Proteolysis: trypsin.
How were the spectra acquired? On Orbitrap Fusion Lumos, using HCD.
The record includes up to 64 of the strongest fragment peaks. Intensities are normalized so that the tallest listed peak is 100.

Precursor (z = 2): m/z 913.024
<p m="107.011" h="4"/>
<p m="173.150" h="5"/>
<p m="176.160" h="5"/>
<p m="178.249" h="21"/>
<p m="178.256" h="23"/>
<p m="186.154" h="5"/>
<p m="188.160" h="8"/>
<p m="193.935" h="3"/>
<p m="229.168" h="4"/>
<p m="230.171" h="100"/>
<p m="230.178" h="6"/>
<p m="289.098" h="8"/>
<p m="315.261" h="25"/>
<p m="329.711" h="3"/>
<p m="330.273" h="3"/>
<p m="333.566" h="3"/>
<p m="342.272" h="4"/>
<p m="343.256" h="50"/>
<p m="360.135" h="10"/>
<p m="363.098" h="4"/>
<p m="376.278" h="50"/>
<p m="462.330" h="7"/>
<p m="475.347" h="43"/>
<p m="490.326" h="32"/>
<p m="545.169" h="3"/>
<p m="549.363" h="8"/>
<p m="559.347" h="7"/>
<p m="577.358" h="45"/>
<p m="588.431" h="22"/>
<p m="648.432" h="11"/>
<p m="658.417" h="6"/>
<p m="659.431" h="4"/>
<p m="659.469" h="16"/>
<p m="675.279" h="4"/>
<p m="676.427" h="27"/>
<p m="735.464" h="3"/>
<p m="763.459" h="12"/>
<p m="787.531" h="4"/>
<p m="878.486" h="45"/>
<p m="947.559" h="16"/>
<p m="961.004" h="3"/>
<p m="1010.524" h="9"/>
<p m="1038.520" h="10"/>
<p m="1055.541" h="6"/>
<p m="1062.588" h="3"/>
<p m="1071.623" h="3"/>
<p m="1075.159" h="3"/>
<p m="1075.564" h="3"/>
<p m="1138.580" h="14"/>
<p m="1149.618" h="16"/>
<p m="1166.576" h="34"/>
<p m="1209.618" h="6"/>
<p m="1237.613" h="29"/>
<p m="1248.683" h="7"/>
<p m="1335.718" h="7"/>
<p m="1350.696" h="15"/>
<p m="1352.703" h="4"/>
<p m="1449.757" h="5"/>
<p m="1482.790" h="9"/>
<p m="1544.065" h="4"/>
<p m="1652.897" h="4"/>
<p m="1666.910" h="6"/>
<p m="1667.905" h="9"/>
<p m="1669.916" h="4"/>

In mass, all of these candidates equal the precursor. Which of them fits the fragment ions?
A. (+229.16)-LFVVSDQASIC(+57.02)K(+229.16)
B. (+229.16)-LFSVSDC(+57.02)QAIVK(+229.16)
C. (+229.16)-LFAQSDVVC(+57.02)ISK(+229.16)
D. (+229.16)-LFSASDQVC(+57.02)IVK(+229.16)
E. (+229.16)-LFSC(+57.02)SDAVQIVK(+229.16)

Best fit: B

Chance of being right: 99%
Assignments: 230.171: cleaved tag, 376.278: y1, 343.256: b1, 878.486: b6, 577.358: b3, 475.347: y2, 1166.576: b8, 490.326: b2, 1237.613: b9, 676.427: b4, 315.261: a1, 588.431: y3, 659.469: y4, 947.559: y6, 1149.618: y8, 1350.696: b10, 1138.580: a8, 763.459: b5, 648.432: a4, 1038.520: b7, 360.135: internal C(+57.02)QA, 1010.524: a7, 1482.790: y11, 549.363: a3, 289.098: internal C(+57.02)Q, 559.347: b3-H2O, 462.330: a2, 1248.683: y9, 1335.718: y10, 1209.618: a9, 658.417: b4-H2O, 1449.757: b11, 363.098: internal SDC(+57.02), 787.531: y5, 735.464: a5, 1062.588: y7